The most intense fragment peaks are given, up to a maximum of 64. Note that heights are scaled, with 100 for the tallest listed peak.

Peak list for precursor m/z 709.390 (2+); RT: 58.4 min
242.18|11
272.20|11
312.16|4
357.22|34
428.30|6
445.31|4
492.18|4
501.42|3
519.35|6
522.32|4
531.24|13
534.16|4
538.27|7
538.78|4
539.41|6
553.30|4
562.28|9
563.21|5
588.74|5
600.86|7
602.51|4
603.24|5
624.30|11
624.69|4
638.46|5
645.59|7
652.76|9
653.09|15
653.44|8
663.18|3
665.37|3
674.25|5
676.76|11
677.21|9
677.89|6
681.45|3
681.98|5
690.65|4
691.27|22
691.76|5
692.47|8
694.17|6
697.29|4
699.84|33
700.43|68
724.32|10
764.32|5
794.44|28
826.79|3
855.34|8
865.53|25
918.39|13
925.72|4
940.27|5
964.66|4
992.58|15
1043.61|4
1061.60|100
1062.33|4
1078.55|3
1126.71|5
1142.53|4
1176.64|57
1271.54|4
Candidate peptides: {"IKDPVAGTNFVTR": "99%"}
Calculated monoisotopic mass: 1416.7725 Da
Explained intensity: 53%
Bonds covered: 9 of 12
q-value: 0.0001
Measured neutral mass: 1416.765 Da
Residues the ladder does not order: T8-N9, F10-V11, T12-R13
Labelled peaks:
- 1061.60: y10
- 700.43: precursor-H2O^2
- 1176.64: y11
- 357.22: b3
- 794.44: y7
- 865.53: y8
- 653.09: y12^2
- 531.24: y10^2
- 242.18: b2
- 624.30: b6
- 1142.53: b11
- 553.30: b5
- 522.32: y4
- 964.66: y9
- 681.45: b7

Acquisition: Origin (species): Prymnesium parvum. The sample was digested using trypsin. Run on Orbitrap Fusion, fragmented with CID. Fragment m/z values are accurate only to about 0.5.